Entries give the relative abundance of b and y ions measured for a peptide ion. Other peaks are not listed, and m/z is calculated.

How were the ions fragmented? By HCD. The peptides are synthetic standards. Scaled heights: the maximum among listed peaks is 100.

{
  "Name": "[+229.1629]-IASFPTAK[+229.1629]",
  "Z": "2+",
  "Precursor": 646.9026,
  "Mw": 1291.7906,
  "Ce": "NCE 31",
  "mass_to_charge": [323.210, 343.254, 376.276, 414.291, 447.313, 501.323, 548.361, 645.413, 648.392, 745.445, 792.482, 846.492, 879.514, 917.529, 950.551],
  "i": [1, 40, 19, 28, 9, 30, 5, 100, 53, 1, 19, 5, 27, 9, 51],
  "annotation": ["y4^2", "b1", "y1", "b2", "y2", "b3", "y3", "y4", "b4", "b5", "y5", "b6", "y6", "b7", "y7"]
}

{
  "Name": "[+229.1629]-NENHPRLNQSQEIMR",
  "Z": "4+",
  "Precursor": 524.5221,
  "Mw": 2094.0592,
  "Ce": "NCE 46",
  "mass_to_charge": [175.119, 306.159, 326.509, 344.213, 362.682, 402.218, 419.243, 473.256, 489.259, 545.801, 548.286, 587.299, 602.823, 666.852, 676.345, 686.362, 710.368, 724.358, 763.377, 891.435],
  "i": [98, 35, 5, 38, 6, 13, 43, 68, 17, 4, 48, 100, 43, 17, 22, 16, 9, 20, 15, 5],
  "annotation": ["y1", "y2", "b6^3", "b1", "b4^2", "b8^3", "y3", "b2", "b6^2", "b7^2", "y4", "b3", "b8^2", "b9^2", "y5", "y11^2", "b10^2", "b4", "y6", "y7"]
}

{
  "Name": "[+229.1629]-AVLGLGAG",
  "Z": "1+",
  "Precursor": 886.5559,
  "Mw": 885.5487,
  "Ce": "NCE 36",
  "mass_to_charge": [301.207, 374.203, 400.276, 487.287, 513.360, 570.381, 586.356, 683.465, 740.487, 811.524],
  "i": [58, 3, 100, 5, 85, 95, 3, 74, 49, 33],
  "annotation": ["b1", "y5", "b2", "y6", "b3", "b4", "y7", "b5", "b6", "b7"]
}

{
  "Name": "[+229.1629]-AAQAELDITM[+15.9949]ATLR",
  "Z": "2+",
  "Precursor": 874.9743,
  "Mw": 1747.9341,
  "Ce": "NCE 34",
  "mass_to_charge": [175.119, 288.203, 301.207, 372.244, 389.251, 460.288, 500.303, 571.340, 700.383, 813.467, 821.455, 928.494, 936.482, 1041.578, 1049.566, 1142.625, 1178.609, 1249.646],
  "i": [48, 11, 74, 56, 4, 11, 63, 33, 59, 30, 52, 100, 4, 26, 4, 11, 4, 7],
  "annotation": ["y1", "y2", "b1", "b2", "y3", "y4", "b3", "b4", "b5", "b6", "y7", "b7", "y8", "b8", "y9", "b9", "y10", "y11"]
}

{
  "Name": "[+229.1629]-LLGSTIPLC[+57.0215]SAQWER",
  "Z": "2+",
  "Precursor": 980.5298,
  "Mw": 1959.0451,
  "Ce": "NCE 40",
  "mass_to_charge": [175.119, 304.162, 343.254, 456.338, 490.241, 513.360, 600.392, 618.299, 689.337, 701.440, 776.369, 814.524, 936.399, 1024.660, 1049.483, 1146.536, 1259.620, 1360.668, 1447.700, 1504.721, 1617.805],
  "i": [48, 7, 100, 34, 8, 23, 40, 6, 12, 62, 11, 40, 8, 5, 5, 52, 10, 4, 7, 21, 15],
  "annotation": ["y1", "y2", "b1", "b2", "y3", "b3", "b4", "y4", "y5", "b5", "y6", "b6", "y7", "b8", "y8", "y9", "y10", "y11", "y12", "y13", "y14"]
}

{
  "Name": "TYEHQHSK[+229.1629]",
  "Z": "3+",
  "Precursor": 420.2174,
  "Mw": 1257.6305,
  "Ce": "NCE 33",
  "mass_to_charge": [265.118, 300.687, 376.276, 433.246, 463.308, 497.767, 579.299, 600.367, 728.425],
  "i": [20, 9, 38, 66, 100, 53, 43, 83, 16],
  "annotation": ["b2", "y3^2", "y1", "y5^2", "y2", "y6^2", "y7^2", "y3", "y4"]
}

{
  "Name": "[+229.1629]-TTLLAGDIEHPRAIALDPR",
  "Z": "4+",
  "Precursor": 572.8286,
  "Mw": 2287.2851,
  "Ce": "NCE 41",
  "mass_to_charge": [175.119, 272.172, 331.218, 432.266, 545.350, 573.331, 658.434, 729.471, 901.519],
  "i": [20, 100, 4, 22, 32, 5, 12, 2, 5],
  "annotation": ["y1", "y2", "b1", "b2", "b3", "y10^2", "b4", "b5", "b7"]
}

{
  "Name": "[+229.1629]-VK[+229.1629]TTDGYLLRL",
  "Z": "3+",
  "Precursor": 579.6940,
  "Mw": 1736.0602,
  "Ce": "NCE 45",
  "mass_to_charge": [132.102, 288.203, 329.239, 343.752, 394.276, 401.287, 425.245, 444.800, 502.313, 514.371, 530.824, 612.355, 668.897, 677.434, 686.497, 704.922, 725.440, 734.456, 849.483, 950.531, 1003.619, 1051.578, 1060.640, 1223.704, 1336.788],
  "i": [6, 31, 47, 21, 11, 17, 2, 10, 100, 8, 98, 48, 10, 3, 2, 4, 5, 92, 11, 5, 4, 6, 5, 3, 1],
  "annotation": ["y1", "y2", "b1", "b2^2", "b3^2", "y3", "y7^2", "b4^2", "b5^2", "y4", "b6^2", "b7^2", "b8^2", "y5", "b2", "y10^2", "b9^2", "y6", "y7", "y8", "b5", "y9", "b6", "b7", "b8"]
}

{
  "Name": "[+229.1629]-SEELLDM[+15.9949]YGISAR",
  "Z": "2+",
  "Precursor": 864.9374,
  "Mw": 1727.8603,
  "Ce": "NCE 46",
  "mass_to_charge": [175.119, 246.156, 317.202, 333.188, 446.245, 503.294, 575.287, 666.357, 688.371, 801.456, 916.482],
  "i": [55, 17, 26, 10, 44, 9, 100, 13, 59, 15, 48],
  "annotation": ["y1", "y2", "b1", "y3", "b2", "y5", "b3", "y6", "b4", "b5", "b6"]
}

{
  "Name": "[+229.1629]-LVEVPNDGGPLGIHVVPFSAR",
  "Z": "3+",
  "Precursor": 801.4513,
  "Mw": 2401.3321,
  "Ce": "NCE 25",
  "mass_to_charge": [175.119, 246.156, 333.188, 343.254, 442.323, 456.756, 480.257, 513.298, 541.809, 571.365, 577.309, 646.877, 670.434, 675.388, 676.378, 703.899, 761.412, 775.446, 814.454, 863.988, 866.960, 881.529, 912.505, 913.522, 916.494, 981.016, 996.556, 1025.589, 1030.550, 1035.583, 1053.578, 1079.099, 1082.611, 1110.599, 1114.617, 1195.695, 1292.747, 1320.736, 1377.758, 1406.790, 1490.842, 1521.817],
  "i": [8, 1, 2, 11, 9, 50, 2, 9, 25, 17, 70, 39, 56, 12, 51, 80, 6, 45, 65, 59, 34, 5, 62, 100, 11, 7, 42, 13, 10, 4, 8, 2, 22, 39, 6, 4, 5, 9, 8, 2, 12, 1],
  "annotation": ["y1", "y2", "y3", "b1", "b2", "y8^2", "y4", "y9^2", "y10^2", "b3", "y5", "y12^2", "b4", "y13^2", "y6", "y14^2", "y15^2", "y7", "b14^2", "b15^2", "y17^2", "b6", "y8", "b16^2", "y18^2", "y19^2", "b7", "y9", "y20^2", "b18^2", "b8", "b19^2", "y10", "b9", "b20^2", "y11", "y12", "b11", "b12", "y14", "b13", "y15"]
}

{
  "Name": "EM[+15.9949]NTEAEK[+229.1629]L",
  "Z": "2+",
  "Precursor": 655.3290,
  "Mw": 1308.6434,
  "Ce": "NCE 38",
  "mass_to_charge": [277.085, 391.128, 489.360, 618.402, 689.440, 818.482, 919.530, 1033.573],
  "i": [28, 11, 56, 65, 100, 56, 23, 20],
  "annotation": ["b2", "b3", "y2", "y3", "y4", "y5", "y6", "y7"]
}

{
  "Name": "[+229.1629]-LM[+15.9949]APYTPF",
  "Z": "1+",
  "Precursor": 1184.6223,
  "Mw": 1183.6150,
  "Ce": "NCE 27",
  "mass_to_charge": [263.139, 343.254, 364.187, 490.290, 561.327, 624.303, 658.380, 695.340, 821.443, 922.491],
  "i": [3, 10, 3, 20, 55, 10, 5, 5, 21, 100],
  "annotation": ["y2", "b1", "y3", "b2", "b3", "y5", "b4", "y6", "b5", "b6"]
}

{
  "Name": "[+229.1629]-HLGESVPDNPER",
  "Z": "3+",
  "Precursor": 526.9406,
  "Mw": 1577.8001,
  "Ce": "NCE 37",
  "mass_to_charge": [175.119, 184.118, 240.660, 269.171, 333.692, 364.172, 367.229, 377.208, 401.214, 480.313, 515.257, 537.335, 630.284, 666.377, 727.337, 753.409, 852.478, 913.437],
  "i": [14, 1, 5, 17, 26, 24, 41, 38, 15, 20, 54, 11, 23, 22, 100, 29, 5, 4],
  "annotation": ["y1", "b1^2", "b2^2", "b3^2", "b4^2", "y6^2", "b1", "b5^2", "y3", "b2", "y4", "b3", "y5", "b4", "y6", "b5", "b6", "y8"]
}

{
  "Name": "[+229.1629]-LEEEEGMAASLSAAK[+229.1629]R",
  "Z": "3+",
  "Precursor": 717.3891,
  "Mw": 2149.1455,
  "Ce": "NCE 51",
  "mass_to_charge": [175.119, 343.254, 472.297, 532.377, 601.339, 674.451, 730.382, 761.483, 859.425, 874.567, 916.446, 961.599, 1032.636, 1047.487, 1103.673, 1118.524],
  "i": [39, 38, 45, 4, 53, 5, 65, 11, 44, 6, 100, 10, 6, 16, 7, 9],
  "annotation": ["y1", "b1", "b2", "y2", "b3", "y4", "b4", "y5", "b5", "y6", "b6", "y7", "y8", "b7", "y9", "b8"]
}